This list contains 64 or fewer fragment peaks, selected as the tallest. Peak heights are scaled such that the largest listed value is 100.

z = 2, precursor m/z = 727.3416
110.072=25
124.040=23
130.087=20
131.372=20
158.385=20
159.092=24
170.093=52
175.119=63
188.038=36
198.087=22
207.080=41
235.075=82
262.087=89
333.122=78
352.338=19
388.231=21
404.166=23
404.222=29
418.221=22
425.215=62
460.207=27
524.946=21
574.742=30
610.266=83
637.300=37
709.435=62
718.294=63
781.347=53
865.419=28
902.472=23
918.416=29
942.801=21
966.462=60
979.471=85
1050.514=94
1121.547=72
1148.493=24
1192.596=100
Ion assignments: [(175.12, "y1 +R"), (388.23, "y3 +VN"), (979.47, "y8"), (1050.51, "y9 +A"), (1121.55, "y10 +A"), (1192.60, "y11 +A"), (262.09, "b2 +[+57.0215]-GM[+15.9949]"), (333.12, "b3 +A"), (404.17, "b4 +A"), (198.09, "b2-64"), (1148.49, "b11-17"), (159.09, "Imm-W")]
Assignment: [+57.0215]-GM[+15.9949]AAAGNYAWVNR
Confidence: 0.90
Mods: carbamidomethylation on the N-terminus and oxidation on M2
Explained intensity: 41%
Cleavages seen: 6 of 12
Observed mass: 1452.669 Da
Stretches of unproven order: G1-M2, G6-W10, V11-N12

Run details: Material from Homo sapiens was analysed. Protease: trypsin. Data were collected with HCD fragmentation on Q Exactive.